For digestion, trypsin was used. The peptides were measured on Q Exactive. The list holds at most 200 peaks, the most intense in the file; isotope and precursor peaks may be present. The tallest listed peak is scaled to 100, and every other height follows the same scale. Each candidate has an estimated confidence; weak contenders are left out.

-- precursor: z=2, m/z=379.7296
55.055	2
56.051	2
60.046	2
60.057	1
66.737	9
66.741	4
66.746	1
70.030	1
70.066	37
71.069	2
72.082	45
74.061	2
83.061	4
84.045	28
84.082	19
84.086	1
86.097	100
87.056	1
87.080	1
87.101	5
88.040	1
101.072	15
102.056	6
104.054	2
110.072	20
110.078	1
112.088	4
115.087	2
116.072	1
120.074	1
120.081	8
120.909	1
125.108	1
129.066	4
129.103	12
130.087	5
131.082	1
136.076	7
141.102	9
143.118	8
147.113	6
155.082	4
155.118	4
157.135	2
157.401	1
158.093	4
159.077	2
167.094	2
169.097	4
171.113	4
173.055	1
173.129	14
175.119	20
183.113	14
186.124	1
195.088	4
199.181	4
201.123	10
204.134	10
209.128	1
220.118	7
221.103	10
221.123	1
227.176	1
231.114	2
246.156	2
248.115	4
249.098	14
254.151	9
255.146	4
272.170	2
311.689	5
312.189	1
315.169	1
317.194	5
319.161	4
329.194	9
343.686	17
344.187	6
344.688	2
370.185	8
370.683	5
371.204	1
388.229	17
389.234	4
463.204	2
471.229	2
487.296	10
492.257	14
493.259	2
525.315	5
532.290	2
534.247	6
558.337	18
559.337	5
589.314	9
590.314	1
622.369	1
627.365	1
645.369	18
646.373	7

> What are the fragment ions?
175.119 is y1; 246.156 is y2; 317.194 is y3; 388.229 is y4; 487.296 is y5; 558.337 is y6; 645.369 is y7; 201.123 is b2; 158.093 is y1-17; 371.204 is y4-17; 627.365 is y7-18; 183.113 is b2-18; 254.151 is b3-18; 173.129 is a2; 131.082 is int. SA-28; 143.118 is int. AV-28; 159.077 is int. SA; 171.113 is int. AV; 60.046 is S immonium; 72.082 is V immonium; 86.097 is L/I immonium; 112.088 is R-17 immonium; 87.101 is L/I immonium isotope; 389.234 is y4 isotope; 559.337 is y6 isotope; 646.373 is y7 isotope

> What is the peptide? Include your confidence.
LSAVAAAR
Certainty: confident, 99%

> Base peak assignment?
The m/z 86.097 peak is L/I immonium, meaning the immonium ion of leucine or isoleucine.